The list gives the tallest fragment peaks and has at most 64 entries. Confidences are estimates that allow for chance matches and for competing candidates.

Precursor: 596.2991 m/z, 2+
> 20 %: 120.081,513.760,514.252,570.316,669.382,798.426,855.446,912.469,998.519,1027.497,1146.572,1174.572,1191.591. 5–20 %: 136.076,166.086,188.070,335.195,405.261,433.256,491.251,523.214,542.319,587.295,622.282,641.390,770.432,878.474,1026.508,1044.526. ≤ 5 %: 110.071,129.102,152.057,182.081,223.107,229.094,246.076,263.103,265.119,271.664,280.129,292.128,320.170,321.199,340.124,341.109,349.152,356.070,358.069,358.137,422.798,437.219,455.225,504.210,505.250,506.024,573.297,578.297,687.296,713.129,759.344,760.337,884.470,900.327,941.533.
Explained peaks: y1 at 166.086 | y2 at 280.129 | y5 at 523.214 | y6 at 622.282 | y7 at 759.344 | b2 at 320.170 | b3 at 433.256 | b4 at 570.316 | b5 at 669.382 | b5^2+ at 335.195 | b6 at 798.426 | b7 at 855.446 | b8 at 912.469 | b9 at 1026.508 | b9^2+ at 513.760 | y2-17 at 263.103 | b9-17^2+ at 505.250 | a3 at 405.261 | a4 at 542.319 | a5 at 641.390 | a6 at 770.432 | a8 at 884.470 | a9 at 998.519 | prec-18^2+ at 587.295 | prec at 1191.591 | internal GGN at 229.094 | internal EGGN at 358.137 | imm. H at 110.071 | imm. F at 120.081 | imm. Y at 136.076
Leading candidate: RYLHVEGGNF - 99%
Elemental formula: C54H78N16O15
Theoretical neutral mass: 1190.5833 Da
Cleavages seen: 8 of 9
Protein: Recombining binding protein suppressor of hairless (RBPJ, Q06330)
Position in protein: 201-210
Taxon: Homo sapiens
Precursor neutral mass: 1190.584 Da

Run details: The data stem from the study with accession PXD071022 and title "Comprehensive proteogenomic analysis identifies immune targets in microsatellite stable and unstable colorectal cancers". Organism of origin: Homo sapiens. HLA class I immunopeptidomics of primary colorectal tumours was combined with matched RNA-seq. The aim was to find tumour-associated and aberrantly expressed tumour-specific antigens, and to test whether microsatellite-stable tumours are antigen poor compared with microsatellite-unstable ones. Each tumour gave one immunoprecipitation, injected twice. Conditions of this sample: material: primary tumor tissue (sigmoid colon); clinical group: colon adenocarcinoma; extract: HLA class I peptides (W6/32 immunoprecipitation). There was no protease digestion in this experiment. Instrument = Orbitrap Ascend.